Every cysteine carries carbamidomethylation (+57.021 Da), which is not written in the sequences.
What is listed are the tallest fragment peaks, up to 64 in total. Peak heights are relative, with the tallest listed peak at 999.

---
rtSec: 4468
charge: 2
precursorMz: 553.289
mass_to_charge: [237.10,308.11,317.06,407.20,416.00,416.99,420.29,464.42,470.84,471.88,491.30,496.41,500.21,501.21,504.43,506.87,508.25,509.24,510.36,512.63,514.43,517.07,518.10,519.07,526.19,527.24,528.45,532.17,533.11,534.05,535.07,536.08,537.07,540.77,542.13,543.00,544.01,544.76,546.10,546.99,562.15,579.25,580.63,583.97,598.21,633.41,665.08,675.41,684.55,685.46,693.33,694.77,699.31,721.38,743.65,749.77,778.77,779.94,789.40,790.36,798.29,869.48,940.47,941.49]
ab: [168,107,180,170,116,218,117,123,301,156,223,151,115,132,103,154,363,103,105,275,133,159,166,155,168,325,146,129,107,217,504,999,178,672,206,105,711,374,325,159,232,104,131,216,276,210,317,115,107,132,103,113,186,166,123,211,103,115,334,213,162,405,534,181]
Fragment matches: 237.10 -> y2; 308.11 -> y3; 317.06 -> b4; 407.20 -> y4; 508.25 -> y5; 527.24 -> b6; 544.01 -> prec-H2O^2+; 579.25 -> y6; 598.21 -> b7; 699.31 -> b8; 789.40 -> y8; 790.36 -> y8 13C; 869.48 -> b10; 940.47 -> b11; 941.49 -> b11 13C
Interpretation: GMGAPLATVAAF 99%
Precursor neutral mass: 1104.563 Da | Cleavage: one end was not made by the enzyme

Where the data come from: The peptides come from proteins digested with trypsin. Fragmentation | CID. MS2 resolution: low (0.5 m/z tolerance).